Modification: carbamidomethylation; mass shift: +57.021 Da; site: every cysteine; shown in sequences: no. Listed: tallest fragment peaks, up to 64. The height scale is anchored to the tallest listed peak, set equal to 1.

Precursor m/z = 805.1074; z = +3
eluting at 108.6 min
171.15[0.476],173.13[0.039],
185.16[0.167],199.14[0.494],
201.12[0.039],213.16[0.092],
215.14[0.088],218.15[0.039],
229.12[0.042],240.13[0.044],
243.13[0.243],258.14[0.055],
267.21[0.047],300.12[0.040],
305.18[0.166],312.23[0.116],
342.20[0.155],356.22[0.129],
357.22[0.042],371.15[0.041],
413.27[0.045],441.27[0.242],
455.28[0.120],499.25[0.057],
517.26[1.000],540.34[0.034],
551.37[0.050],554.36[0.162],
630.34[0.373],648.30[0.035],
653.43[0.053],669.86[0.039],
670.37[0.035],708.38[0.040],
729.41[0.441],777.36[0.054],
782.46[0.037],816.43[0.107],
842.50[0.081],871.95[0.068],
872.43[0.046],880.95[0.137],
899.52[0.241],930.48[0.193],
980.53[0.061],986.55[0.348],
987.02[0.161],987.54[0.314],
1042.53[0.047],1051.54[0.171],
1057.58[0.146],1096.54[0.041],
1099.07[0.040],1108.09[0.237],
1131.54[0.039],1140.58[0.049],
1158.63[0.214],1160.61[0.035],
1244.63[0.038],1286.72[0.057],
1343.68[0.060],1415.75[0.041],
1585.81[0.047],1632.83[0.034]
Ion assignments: y5 at 517.26, b2 at 199.14, a2 at 171.15, y7 at 729.41, y6 at 630.34, y10 at 986.55, IE internal at 243.13, b4 at 441.27, y9 at 899.52, y21 2+ at 1108.09, y12 at 1158.63, y18 2+ at 930.48, y20 2+ at 1051.54, VI-CO internal at 185.16, y3 at 305.18, b5 at 554.36, y19 2+ at 987.02, VIE internal at 342.20, y11 at 1057.58, y17 2+ at 880.95, IEL internal at 356.22, VIEL internal at 455.28, b3 at 312.23, y16 2+ at 816.43, VI internal at 213.16, IE-CO internal at 215.14, y8 at 842.50, y17-H2O 2+ at 871.95, b9-H2O at 980.53, y5-H2O at 499.25, y13 at 1286.72, EK internal at 258.14, b6 at 653.43, y20-H2O 2+ at 1042.53, y17-NH3 2+ at 872.43, a4 at 413.27, EK-H2O internal at 240.13, VE internal at 229.12, PDSA internal at 371.15, y21-H2O 2+ at 1099.07, PDS internal at 300.12, y14 2+ at 708.38, y2 at 218.15, y2-NH3 at 201.12, b12-H2O 2+ at 669.86, b7 at 782.46
Interpretation: VVIELVESEEKTASGIVLPDSAK
Estimated confidence: 0.99
Other possibilities: none
Chemical formula: C106H181N25O38
Matched intensity: 88%
Backbone bonds with an ion: 18 of 22
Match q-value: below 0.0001
Organism: Bacillus atrophaeus
Observed mass: 2412.300 Da
Order not shown by the fragments: S8-E9, P19-D20, A22-K23

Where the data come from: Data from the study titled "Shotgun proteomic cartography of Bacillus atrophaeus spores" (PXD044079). Species: Bacillus atrophaeus ATCC 9372. Sample conditions: strain: ATCC 9372; material: spores; extract: SDS-PAGE single band, trypsin digest. Cleavage enzyme: trypsin. The mass spectrometer used for acquisition was Q Exactive HF.